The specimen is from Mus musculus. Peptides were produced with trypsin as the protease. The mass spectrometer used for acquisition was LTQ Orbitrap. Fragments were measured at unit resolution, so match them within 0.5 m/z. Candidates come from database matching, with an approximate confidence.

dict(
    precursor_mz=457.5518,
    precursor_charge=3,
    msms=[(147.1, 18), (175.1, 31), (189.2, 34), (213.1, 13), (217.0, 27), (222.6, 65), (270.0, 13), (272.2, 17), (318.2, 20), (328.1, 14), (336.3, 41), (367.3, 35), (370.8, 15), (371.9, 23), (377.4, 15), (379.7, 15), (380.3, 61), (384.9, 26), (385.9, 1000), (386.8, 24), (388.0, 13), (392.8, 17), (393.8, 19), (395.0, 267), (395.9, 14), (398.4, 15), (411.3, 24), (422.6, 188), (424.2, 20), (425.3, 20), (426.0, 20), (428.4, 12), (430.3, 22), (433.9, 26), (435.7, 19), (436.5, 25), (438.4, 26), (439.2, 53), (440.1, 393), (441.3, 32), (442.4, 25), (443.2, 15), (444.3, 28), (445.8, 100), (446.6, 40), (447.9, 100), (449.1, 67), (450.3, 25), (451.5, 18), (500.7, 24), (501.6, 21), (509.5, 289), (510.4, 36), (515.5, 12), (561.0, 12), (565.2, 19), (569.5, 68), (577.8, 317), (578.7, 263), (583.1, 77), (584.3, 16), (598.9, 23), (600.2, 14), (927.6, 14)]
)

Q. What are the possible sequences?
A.
1. SEHNDQSEIRR (95%)

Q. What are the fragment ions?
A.
- y1, 175.1
- a2, 189.2
- b2, 217.0
- y9³⁺ or y6-H2O²⁺, 385.9
- y6²⁺, 395.0
- y10-H2O³⁺, 422.6
- a4, 440.1
- y3, 444.3
- y8²⁺, 509.5
- y9²⁺, 577.8
- b5, 583.1
- b5 13C, 584.3
- b10²⁺, 598.9

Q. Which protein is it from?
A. Interferon-induced protein with tetratricopeptide repeats 3 (Ifit3, Q64345), residues 83 to 93.

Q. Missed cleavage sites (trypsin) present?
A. Total missed: 1 (after R10).